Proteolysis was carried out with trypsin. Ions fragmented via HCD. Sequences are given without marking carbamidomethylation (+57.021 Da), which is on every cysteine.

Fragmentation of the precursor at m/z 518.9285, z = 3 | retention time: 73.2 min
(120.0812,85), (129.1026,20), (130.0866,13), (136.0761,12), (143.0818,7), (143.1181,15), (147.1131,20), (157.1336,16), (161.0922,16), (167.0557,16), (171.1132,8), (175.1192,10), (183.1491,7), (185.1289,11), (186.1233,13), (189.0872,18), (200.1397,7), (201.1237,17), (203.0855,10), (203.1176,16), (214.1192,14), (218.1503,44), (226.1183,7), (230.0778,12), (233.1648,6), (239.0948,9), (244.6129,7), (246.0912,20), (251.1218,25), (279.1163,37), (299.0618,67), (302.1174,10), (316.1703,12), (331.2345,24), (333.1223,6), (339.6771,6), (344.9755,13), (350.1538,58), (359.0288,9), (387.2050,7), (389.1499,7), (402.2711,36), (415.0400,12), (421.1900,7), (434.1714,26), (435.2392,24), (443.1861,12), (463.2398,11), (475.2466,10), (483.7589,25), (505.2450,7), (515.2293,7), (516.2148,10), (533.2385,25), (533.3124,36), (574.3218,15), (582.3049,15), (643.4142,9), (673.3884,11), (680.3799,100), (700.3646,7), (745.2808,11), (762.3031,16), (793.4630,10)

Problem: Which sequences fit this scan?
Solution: TSMNVNDIFMAIAK (0.99)

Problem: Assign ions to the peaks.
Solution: 680.3799: y6+; 120.0812: F immonium; 350.1538: int(FMA); 218.1503: y2+; 279.1163: int(FM); 402.2711: y4+; 533.3124: y5+; 434.1714: b4+; 251.1218: int(FM-CO); 533.2385: b5+; 331.2345: y3+; 246.0912: int(MN); 129.1026: y1-H2O+; 147.1131: y1+; 189.0872: b2+; 201.1237: y2-NH3+; 161.0922: a2+; 157.1336: int(AI-CO); 762.3031: b7+; 214.1192: int(NV); 130.0866: y1-NH3+; 186.1233: int(NV-CO); 230.0778: int(ND); 443.1861: int(NVND); 316.1703: int(MAI); 745.2808: b7-NH3+; 463.2398: int(IFMA); 185.1289: int(AI); 516.2148: b5-NH3+; 793.4630: y7+; 302.1174: b3-H2O+; 203.0855: int(MA); 515.2293: b5-H2O+; 200.1397: y2-H2O+; 505.2450: a5+; 387.2050: int(MAIA); 333.1223: int(SMN)

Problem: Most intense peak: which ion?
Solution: m/z: 680.3799 | Ion: y6+ | Description: the last 6 residues (FMAIAK), charge 1+

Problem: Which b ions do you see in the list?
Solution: b2, b4, b5 and b7.

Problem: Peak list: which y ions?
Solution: y1, y2, y3, y4, y5, y6 and y7.

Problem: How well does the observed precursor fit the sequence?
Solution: The error is +3.5 ppm, given a calculated m/z of 518.9267.